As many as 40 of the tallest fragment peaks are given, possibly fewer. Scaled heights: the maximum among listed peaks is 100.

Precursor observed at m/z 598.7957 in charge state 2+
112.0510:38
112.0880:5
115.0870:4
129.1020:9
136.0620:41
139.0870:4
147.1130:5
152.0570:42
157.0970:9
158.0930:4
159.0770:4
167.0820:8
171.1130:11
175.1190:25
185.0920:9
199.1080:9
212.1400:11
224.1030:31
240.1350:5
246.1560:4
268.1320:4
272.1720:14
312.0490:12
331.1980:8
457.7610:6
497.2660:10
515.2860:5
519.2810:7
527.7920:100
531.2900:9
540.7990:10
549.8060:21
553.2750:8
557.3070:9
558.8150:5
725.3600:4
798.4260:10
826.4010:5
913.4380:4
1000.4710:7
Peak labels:
- 129.1020: y_1-H2O
- 147.1130: y_1
- 549.8060: parent-H3PO4²⁺
- 553.2750: y_4
- 725.3600: y_6
- 826.4010: y_7
Proposed sequence: TATPTATPT[+79.9663]KK (prob. 80%); TATPTAT[+79.9663]PTKK (prob. 10%)
These differ only in where the modification sits.
From protein: Tryptophan--tRNA ligase, mitochondrial (NCU16657, U9W8A6)
Location: 41-51
Organism: Neurospora crassa

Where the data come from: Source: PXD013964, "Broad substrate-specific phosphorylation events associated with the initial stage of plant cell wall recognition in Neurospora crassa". Source species: Neurospora crassa. Sample conditions: strain: FGSC 2489; genotype: wild type; medium: Vogel's salts, pre-grown on 2% sucrose; treatment: D-galacturonic acid + L-rhamnose; dose: 1 mM each; time: 2 minute; extract: IMAC phosphopeptide enrichment. The peptides result from digestion with trypsin. For these measurements the instrument was Q Exactive.